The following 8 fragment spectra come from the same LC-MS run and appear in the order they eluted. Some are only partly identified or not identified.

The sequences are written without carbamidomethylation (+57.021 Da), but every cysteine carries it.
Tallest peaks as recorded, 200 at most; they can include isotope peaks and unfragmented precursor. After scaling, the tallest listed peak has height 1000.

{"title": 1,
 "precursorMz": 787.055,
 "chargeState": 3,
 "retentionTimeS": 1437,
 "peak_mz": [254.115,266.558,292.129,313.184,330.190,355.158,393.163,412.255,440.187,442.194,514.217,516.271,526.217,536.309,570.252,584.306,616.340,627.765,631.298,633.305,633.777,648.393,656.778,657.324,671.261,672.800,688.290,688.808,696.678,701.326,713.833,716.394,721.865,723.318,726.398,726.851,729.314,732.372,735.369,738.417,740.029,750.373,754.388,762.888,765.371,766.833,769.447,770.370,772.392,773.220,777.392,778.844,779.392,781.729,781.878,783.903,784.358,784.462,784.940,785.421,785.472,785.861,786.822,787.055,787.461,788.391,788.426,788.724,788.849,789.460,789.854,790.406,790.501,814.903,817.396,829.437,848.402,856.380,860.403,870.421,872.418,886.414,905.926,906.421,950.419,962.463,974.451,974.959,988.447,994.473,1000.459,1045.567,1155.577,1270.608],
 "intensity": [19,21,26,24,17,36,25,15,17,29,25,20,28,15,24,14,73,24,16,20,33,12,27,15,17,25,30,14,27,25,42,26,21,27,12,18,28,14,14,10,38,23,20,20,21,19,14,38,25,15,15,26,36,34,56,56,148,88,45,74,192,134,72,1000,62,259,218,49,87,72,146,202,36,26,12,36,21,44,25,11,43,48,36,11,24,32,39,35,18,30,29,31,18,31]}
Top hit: AALGVHVSAYGEDKTEDSRPEK
Estimated probability: 0.90
Calculated mass: 2358.1452 Da
Cleavages seen: 9 of 21
Measured neutral mass: 2358.143 Da
Interpreted peaks:
y5 616.340
y7 +ED 860.403
y15++ 856.380
y16++ +V 905.926
y17++ +H 974.451
b4 313.184
b5 +V 412.255
b7 +HV 648.393
b12 1155.577
b13 +D 1270.608
b15++ +KT 750.373
b16++ +E 814.903
b17++ +D 872.418
precursor+++ 787.055
y16++ isotope 906.421
y17++ isotope 974.959

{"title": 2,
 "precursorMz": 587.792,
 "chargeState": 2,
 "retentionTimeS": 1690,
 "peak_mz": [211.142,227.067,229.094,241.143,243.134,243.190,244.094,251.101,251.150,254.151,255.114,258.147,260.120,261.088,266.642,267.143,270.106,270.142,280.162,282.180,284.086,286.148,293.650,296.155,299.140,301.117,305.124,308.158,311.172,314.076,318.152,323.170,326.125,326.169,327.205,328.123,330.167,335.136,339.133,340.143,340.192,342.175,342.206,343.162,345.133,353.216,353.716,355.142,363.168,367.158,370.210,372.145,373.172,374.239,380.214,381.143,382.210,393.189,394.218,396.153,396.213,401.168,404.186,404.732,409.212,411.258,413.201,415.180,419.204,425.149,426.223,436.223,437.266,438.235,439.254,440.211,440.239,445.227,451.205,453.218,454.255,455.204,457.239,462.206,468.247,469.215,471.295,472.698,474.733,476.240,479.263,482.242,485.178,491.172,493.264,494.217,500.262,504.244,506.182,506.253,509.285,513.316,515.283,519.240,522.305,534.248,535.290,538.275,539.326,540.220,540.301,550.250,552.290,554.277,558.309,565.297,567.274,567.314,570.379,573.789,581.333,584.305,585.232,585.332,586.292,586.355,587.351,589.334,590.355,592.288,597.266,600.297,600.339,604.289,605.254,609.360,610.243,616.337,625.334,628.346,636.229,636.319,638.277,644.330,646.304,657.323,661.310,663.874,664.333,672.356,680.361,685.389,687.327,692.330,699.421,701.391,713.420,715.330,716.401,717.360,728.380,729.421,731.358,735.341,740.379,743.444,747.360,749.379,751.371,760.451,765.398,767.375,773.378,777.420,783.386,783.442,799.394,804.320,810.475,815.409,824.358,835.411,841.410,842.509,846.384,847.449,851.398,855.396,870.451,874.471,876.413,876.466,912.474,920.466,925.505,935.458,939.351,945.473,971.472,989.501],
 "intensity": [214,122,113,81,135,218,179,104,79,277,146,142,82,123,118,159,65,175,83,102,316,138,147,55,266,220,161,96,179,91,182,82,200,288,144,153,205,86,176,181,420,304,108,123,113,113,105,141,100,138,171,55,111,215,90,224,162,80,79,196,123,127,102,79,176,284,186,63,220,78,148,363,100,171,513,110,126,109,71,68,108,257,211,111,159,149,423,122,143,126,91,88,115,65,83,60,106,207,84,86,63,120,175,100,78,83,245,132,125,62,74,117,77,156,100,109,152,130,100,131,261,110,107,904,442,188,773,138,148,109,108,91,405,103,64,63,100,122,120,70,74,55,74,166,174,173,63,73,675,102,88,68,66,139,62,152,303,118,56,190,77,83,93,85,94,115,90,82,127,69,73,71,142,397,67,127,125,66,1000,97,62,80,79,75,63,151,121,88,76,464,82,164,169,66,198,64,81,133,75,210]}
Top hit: GQDPLEVM[Oxidation]AAK
Estimated probability: 0.99
Calculated mass: 1173.5700 Da
Cleavages seen: 6 of 10
Measured neutral mass: 1173.569 Da
Interpreted peaks:
y4 436.223
y5 +V 535.290
y6 +E 664.333
y7 +L 777.420
y8 +P 874.471
y9 +D 989.501
b3 +GQD 301.117
y5-CH4SO 471.295
y6-CH4SO 600.339
y7-CH4SO 713.420
y7-H2O++ 380.214
y8-CH4SO 810.475
y9-CH4SO 925.505
b3-NH3 284.086
b4-NH3 381.143

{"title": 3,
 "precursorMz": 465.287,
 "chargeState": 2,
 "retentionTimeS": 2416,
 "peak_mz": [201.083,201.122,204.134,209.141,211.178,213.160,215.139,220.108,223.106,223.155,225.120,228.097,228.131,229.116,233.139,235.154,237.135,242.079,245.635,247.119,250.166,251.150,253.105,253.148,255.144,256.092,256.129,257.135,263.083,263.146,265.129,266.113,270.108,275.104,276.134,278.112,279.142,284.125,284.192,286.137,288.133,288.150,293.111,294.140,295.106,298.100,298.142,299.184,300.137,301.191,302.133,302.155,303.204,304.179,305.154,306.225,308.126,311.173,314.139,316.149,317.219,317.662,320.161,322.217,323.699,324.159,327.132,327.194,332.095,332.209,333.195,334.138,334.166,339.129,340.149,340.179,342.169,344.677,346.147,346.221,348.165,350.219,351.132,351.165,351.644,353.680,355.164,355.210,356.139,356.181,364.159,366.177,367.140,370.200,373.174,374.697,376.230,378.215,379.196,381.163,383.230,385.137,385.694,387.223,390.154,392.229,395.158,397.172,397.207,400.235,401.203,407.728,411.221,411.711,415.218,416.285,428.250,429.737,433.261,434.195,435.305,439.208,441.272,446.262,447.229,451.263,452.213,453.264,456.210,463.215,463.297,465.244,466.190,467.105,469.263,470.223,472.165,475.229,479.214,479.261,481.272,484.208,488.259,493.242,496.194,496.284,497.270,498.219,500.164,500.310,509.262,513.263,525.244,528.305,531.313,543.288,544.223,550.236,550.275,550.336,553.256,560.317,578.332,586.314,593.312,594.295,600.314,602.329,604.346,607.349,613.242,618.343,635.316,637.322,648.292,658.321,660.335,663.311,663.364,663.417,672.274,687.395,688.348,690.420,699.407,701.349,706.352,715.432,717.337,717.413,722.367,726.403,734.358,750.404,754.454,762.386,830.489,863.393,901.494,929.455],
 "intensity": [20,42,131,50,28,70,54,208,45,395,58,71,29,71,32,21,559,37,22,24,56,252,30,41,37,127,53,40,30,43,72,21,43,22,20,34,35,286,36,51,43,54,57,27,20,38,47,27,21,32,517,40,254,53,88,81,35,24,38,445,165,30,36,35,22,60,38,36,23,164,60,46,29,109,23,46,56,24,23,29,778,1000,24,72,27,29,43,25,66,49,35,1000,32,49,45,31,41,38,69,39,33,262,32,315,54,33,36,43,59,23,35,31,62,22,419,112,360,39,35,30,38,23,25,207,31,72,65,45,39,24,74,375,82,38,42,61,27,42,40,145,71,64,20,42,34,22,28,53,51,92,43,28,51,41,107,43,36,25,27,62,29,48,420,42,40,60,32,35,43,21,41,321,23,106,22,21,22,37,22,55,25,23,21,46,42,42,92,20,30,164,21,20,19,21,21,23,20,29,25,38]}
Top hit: VLVSDLVGK
Estimated probability: 0.90
Calculated mass: 928.5593 Da
Cleavages seen: 7 of 8
Measured neutral mass: 928.559 Da
Interpreted peaks:
y2 +GK 204.134
y3 +V 303.204
y4 +L 416.285
y5 +D 531.313
y6 +S 618.343
y7 +V 717.413
y8 +L 830.489
b2 +VL 213.160
y7-H2O 699.407

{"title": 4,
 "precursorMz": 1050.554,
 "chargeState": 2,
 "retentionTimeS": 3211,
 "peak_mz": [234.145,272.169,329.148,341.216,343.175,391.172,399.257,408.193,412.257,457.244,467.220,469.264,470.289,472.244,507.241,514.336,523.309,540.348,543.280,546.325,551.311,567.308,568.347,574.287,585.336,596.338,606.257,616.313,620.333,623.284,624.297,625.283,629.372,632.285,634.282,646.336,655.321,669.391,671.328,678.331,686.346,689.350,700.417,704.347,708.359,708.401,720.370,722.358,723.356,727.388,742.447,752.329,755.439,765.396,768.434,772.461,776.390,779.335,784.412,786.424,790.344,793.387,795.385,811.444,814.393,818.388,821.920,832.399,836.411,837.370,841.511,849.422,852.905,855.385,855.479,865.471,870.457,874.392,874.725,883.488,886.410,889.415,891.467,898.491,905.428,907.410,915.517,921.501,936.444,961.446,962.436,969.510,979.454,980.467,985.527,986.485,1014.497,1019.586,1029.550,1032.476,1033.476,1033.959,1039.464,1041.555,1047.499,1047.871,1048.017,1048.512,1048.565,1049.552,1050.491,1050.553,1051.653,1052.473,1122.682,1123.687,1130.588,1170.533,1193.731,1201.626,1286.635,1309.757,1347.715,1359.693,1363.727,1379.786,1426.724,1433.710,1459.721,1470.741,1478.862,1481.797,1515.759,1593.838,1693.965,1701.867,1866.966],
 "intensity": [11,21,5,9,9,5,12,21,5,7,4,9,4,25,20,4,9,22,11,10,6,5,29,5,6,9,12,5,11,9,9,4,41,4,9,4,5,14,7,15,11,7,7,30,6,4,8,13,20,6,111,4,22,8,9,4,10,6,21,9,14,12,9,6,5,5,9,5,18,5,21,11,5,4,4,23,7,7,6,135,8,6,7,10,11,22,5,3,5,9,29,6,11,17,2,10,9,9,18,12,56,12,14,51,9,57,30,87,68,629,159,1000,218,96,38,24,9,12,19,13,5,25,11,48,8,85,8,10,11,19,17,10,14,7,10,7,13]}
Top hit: SVVLWSIQDHITTIGTDSK
Estimated probability: 0.50
Measured neutral mass: 2099.093 Da
Interpreted peaks:
y2 +SK 234.145
y5 +GTD 507.241
y6 +I 620.333
y14 1515.759
y15 +W 1701.867
b4 399.257
b5 +W 585.336
b14 1593.838
b17 +GTD 1866.966
y7-NH3 704.347
b10-H2O++ 574.287
precursor-H2O++ 1041.555
precursor++ 1050.553
Another precursor seems to contribute: FIM[Oxidation]NTVADAAPIVPVSAQLK, charge 2, m/z 1051.07; its peaks: b3 408.193, y5 546.325, b5 623.284, b6 722.358, y7 742.447, b7 793.387, y8 841.511, b9 979.454, b10 1050.491, y10 1051.653, y11 1122.682, y12 1193.731, b13 1359.693, y14 1379.786, y15 1478.862

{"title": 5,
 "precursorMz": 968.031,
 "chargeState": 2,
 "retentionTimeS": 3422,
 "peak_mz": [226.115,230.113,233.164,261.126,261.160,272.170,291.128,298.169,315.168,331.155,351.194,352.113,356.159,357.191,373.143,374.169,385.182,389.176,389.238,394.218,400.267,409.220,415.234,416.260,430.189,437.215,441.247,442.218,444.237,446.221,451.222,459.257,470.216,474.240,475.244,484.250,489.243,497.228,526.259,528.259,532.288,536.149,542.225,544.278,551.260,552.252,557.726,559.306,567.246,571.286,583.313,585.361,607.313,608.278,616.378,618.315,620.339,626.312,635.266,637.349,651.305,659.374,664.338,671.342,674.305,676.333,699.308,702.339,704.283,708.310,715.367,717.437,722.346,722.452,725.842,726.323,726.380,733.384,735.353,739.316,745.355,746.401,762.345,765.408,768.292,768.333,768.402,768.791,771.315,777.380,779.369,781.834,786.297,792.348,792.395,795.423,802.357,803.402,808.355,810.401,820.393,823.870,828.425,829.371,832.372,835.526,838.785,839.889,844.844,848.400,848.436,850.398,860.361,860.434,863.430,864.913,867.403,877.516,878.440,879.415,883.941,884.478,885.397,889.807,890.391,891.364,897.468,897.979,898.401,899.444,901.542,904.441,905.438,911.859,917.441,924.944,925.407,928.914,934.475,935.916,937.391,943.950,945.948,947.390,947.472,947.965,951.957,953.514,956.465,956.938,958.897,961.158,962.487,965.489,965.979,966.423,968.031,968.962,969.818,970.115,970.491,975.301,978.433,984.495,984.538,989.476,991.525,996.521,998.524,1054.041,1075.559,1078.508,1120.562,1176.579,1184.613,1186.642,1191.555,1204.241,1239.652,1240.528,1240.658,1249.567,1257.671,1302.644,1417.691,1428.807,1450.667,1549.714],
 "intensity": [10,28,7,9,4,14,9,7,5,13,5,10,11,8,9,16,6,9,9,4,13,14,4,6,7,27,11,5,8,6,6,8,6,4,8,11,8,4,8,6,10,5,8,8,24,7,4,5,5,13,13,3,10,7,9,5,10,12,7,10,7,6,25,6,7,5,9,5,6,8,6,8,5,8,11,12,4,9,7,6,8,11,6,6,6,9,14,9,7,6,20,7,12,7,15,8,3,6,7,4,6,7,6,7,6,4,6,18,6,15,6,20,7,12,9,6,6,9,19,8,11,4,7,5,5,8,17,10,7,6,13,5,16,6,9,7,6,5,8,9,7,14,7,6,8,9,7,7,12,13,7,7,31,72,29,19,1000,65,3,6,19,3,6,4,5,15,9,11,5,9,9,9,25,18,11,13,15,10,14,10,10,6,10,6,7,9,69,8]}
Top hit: KSQYLDDIAALTGATVIR
Estimated probability: 0.90
Calculated mass: 1934.0473 Da
Cleavages seen: 6 of 17
Measured neutral mass: 1934.047 Da
Interpreted peaks:
y6 616.378
y7 +T 717.437
y9 +AL 901.542
y14 1428.807
b5 620.339
b7 +DD 850.398
b4-H2O 489.243
b7-H2O 832.372
b10-H2O++ 544.278
b12-NH3 1302.644
b14-H2O++ 715.367
precursor++ 968.031

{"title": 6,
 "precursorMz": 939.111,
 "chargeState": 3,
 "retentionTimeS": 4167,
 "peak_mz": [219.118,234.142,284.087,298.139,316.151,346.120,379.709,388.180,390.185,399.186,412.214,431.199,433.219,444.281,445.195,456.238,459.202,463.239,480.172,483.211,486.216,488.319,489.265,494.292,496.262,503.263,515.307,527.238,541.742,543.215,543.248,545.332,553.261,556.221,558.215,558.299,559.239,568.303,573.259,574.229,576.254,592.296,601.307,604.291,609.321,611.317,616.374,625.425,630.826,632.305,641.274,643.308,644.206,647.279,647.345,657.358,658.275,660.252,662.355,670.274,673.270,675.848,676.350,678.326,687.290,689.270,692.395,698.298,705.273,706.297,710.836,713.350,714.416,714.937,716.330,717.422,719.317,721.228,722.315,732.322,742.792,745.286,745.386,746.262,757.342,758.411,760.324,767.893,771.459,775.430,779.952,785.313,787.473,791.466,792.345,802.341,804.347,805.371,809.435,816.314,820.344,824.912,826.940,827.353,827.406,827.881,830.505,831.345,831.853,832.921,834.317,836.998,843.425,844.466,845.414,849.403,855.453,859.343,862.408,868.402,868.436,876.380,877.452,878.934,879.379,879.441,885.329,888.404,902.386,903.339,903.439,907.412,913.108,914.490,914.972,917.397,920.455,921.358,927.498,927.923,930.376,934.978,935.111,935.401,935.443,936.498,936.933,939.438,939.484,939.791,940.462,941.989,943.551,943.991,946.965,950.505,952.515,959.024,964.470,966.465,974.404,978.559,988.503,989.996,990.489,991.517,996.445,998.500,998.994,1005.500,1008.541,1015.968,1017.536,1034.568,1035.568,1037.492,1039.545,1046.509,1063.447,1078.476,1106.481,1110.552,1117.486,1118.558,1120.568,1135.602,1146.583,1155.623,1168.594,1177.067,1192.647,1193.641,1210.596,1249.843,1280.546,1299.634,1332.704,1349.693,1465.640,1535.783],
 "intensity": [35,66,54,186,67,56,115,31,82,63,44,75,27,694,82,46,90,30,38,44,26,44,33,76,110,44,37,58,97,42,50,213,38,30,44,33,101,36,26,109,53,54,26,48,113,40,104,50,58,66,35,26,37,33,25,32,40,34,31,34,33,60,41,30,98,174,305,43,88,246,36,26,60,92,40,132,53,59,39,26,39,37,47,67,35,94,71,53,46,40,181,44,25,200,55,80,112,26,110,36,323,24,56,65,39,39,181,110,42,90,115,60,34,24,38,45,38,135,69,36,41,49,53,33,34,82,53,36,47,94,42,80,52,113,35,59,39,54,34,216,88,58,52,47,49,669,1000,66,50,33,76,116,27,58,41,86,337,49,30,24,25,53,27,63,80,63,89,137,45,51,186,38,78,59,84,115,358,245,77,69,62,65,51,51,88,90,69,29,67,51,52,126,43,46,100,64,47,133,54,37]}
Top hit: DTVENFNPYAEGGAGTGTGWVFTPLSK
Estimated probability: 0.99
Calculated mass: 2814.3137 Da
Cleavages seen: 19 of 26
Measured neutral mass: 2814.311 Da
Interpreted peaks:
y2 +SK 234.142
y4 +PL 444.281
y5 +T 545.332
y6 +F 692.395
y7 +V 791.466
y9 +GW 1034.568
y10 +T 1135.602
y10++ 568.303
y11 +G 1192.647
y12++ +T 647.345
y13++ +G 675.848
y16 +GGA 1535.783
y17++ +E 832.921
y18++ +A 868.436
y20++ +PY 998.500
b3 +DTV 316.151
b4 +E 445.195
b5 +N 559.239
b6 +F 706.297
b7 +N 820.344
b8 +P 917.397
b11 +YAE 1280.546
b14 +GGA 1465.640
y9-NH3 1017.536
y13-H2O 1332.704
y20-NH3++ 989.996
y21-H2O++ 1046.509
y23-H2O++ 1177.067
b3-H2O 298.139
b6-NH3 689.270
b7-H2O 802.341
b9-NH3 1063.447
y13++ isotope 676.350
y20-NH3++ isotope 990.489
y20++ isotope 998.994

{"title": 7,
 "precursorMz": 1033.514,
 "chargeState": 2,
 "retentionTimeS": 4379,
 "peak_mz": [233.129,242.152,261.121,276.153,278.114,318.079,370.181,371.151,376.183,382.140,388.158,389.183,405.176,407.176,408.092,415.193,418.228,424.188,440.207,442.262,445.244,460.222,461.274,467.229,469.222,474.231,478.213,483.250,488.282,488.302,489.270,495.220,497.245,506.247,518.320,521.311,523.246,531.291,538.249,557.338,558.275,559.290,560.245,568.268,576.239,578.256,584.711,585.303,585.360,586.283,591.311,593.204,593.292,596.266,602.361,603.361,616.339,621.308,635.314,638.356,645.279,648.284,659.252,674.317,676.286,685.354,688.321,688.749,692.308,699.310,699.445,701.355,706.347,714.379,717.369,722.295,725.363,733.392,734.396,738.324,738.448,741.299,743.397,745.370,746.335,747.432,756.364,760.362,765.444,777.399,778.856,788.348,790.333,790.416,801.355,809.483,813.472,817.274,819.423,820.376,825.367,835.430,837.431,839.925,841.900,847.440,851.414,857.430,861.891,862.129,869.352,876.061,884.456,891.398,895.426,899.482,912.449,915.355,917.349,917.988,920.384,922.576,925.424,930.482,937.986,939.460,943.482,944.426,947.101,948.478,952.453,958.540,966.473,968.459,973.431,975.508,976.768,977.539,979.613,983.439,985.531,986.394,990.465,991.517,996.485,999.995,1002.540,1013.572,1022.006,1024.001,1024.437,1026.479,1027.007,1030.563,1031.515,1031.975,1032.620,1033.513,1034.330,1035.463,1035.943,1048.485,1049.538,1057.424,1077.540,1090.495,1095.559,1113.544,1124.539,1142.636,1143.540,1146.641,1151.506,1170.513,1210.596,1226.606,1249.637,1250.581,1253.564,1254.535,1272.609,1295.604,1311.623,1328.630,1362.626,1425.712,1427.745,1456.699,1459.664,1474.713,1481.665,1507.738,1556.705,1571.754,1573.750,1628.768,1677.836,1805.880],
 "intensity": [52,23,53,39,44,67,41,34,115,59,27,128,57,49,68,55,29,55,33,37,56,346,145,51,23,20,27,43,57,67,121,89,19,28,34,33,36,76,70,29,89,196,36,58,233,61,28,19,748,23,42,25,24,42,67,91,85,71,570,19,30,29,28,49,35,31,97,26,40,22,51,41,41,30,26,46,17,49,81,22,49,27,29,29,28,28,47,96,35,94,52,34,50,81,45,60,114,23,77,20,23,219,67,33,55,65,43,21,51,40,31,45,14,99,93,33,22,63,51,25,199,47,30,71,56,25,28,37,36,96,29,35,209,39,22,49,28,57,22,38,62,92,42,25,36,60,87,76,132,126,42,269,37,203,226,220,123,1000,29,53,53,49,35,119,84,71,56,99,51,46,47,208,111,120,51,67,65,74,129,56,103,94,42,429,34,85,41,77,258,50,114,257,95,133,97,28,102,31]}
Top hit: M[Oxidation]IQAVDDMLGYDIPDLLK
Estimated probability: 0.90
Calculated mass: 2065.0112 Da
Cleavages seen: 8 of 17
Measured neutral mass: 2065.013 Da
Interpreted peaks:
y5 585.360
y7 +DI 813.472
y10 +LGY 1146.641
y13 +DDM 1507.738
y15 +AV 1677.836
b3 +M[Oxidation]IQ 389.183
b4 +A 460.222
b5 +V 559.290
b6 +D 674.317
b8 +DM 920.384
b10 +LG 1090.495
b11 +Y 1253.564
b13 +DI 1481.665
y13-H2O++ 745.370
a2 233.129
a5 531.291
precursor++ 1033.513

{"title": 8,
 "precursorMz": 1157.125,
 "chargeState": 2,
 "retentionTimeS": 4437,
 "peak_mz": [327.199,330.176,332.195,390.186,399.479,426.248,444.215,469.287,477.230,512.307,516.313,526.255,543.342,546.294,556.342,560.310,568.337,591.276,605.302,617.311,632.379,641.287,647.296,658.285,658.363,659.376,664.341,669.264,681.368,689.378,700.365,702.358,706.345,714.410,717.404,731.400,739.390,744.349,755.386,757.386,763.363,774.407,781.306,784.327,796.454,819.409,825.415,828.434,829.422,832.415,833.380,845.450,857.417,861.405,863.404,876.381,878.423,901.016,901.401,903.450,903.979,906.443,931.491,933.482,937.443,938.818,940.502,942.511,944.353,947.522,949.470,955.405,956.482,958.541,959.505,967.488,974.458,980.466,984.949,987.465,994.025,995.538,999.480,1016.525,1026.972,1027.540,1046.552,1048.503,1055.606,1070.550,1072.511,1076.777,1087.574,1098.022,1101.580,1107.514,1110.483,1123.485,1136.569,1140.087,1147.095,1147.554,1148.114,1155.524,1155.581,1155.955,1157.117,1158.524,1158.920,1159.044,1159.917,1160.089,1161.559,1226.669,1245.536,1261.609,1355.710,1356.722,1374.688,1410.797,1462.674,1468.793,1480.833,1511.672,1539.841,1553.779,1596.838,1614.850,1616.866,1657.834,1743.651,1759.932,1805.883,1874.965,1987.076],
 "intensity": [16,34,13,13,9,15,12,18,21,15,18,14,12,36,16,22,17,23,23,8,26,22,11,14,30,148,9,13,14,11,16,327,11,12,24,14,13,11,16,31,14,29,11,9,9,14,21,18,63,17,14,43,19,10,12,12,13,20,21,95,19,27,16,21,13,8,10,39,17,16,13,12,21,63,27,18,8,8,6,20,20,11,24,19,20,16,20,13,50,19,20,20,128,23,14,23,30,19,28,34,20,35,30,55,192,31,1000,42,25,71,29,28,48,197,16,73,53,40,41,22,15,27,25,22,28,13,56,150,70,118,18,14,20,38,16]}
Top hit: NLVLNYGALEPLLAQLNENSK
Estimated probability: 0.99
Calculated mass: 2312.2376 Da
Cleavages seen: 12 of 20
Measured neutral mass: 2312.235 Da
Interpreted peaks:
y4 477.230
y5 +N 591.276
y7 +QL 832.415
y8 +A 903.450
y9 +L 1016.525
y11 +PL 1226.669
y12 +E 1355.710
y13 +L 1468.793
y14 +A 1539.841
y15 +G 1596.838
y16 +Y 1759.932
y18 +LN 1987.076
y18++ 994.025
b3 +NLV 327.199
b6 +LNY 717.404
b7 +G 774.407
b8 +A 845.450
b9 +L 958.541
b10 +E 1087.574
b13 +PLL 1410.797
y3-H2O 330.176
b6-NH3 700.365
b7-NH3 757.386
b8-NH3 828.434
b10-NH3 1070.550
precursor-H2O++ 1148.114
precursor++ 1157.117
y12 isotope 1356.722

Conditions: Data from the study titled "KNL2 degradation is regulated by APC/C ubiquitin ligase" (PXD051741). Material from Arabidopsis thaliana was analysed. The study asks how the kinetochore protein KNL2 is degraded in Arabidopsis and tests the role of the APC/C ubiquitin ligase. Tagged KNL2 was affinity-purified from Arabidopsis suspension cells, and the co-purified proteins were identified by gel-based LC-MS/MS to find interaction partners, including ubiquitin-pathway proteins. GS-tagged KNL2 was affinity-purified on IgG magnetic beads from PSB-D cell extracts, separated by SDS-PAGE, and the gel lanes were sliced and digested in-gel with trypsin. Peptides were run on a C18 nanoLC coupled to a maXis plus UHR-QTOF with DDA and CID. Experimental condition: extract: IgG bead affinity purification, in-gel tryptic digest. Proteolytic enzyme: trypsin. Run on maXis.